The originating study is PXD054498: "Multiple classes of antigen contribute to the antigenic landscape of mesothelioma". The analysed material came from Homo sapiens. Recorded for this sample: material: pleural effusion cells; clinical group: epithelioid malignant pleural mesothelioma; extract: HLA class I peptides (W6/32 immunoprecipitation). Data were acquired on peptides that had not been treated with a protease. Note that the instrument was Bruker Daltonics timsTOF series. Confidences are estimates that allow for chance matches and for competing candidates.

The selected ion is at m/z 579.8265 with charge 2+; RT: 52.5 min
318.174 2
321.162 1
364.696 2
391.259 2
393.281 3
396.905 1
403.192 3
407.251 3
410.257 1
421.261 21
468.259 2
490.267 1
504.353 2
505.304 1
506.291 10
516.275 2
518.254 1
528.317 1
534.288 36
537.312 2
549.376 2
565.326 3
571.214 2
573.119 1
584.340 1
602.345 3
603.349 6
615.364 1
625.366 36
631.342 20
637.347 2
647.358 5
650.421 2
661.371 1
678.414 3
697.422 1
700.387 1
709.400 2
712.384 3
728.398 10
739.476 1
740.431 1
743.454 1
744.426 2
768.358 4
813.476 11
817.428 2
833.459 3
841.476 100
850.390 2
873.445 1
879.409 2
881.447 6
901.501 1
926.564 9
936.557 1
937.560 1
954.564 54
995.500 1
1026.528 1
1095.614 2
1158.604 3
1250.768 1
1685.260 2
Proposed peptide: KEYIPPLIW
How sure: 99%
Calculated mass: 1157.6485 Da
Mass error: -8.7 ppm
Share of listed intensity explained: 74%
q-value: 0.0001
Organism: Homo sapiens
Stretches of unproven order: K1-E2, Y3-I4
Peak identities: y2 (318.17), b6++ (364.70), b3-H2O (403.19), a4 (506.29), b4-H2O (516.28), y4 (528.32), b4 (534.29), a5 (603.35), y5 (625.37), b5 (631.34), b6 (728.40), a7 (813.48), b7 (841.48), y7 (901.50), a8 (926.56), b8-H2O (936.56), b8-NH3 (937.56), b8 (954.56)